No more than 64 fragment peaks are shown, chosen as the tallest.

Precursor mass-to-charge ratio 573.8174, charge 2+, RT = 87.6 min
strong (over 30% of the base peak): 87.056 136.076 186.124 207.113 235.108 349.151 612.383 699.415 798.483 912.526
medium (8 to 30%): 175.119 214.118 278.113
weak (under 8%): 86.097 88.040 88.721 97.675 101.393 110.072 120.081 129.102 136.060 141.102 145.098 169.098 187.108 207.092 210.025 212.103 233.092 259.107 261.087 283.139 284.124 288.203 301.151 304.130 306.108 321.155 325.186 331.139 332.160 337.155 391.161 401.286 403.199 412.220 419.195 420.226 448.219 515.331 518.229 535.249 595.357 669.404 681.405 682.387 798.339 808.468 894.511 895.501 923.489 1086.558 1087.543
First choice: AYNVSPNLLR (0.50); AYNVSPNILR (0.50)
Measured neutral mass: 1145.620 Da
Peak annotations (first sequence):
* 175.119 = y1+
* 288.203 = y2+
* 401.286 = y3+
* 515.331 = y4+
* 612.383 = y5+
* 699.415 = y6+
* 798.483 = y7+
* 912.526 = y8+
* 235.108 = b2+
* 349.151 = b3+
* 448.219 = b4+
* 535.249 = b5+
* 595.357 = y5-NH3+
* 681.405 = y6-H2O+
* 682.387 = y6-NH3+
* 894.511 = y8-H2O+
* 895.501 = y8-NH3+
* 331.139 = b3-H2O+
* 518.229 = b5-NH3+
* 207.113 = a2+
* 321.155 = a3+
* 420.226 = a4+
* 169.098 = int. VS-H2O
* 186.124 = int. NV-CO
* 187.108 = int. VS
* 212.103 = int. PN
* 214.118 = int. NV
* 278.113 = int. YN
* 283.139 = int. NVS-H2O
* 301.151 = int. NVS
* 325.186 = int. PNL
* 412.220 = int. SPNL
* 86.097 = imm(L/I)
* 87.056 = imm(N)
* 136.076 = imm(Y)

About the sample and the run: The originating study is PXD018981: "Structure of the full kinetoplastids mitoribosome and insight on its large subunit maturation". Species listed for the study: Leishmania tarentolae and Trypanosoma cruzi cruzi. The proteins had been digested by trypsin. Mass spectrometer Q Exactive, fragmentation HCD.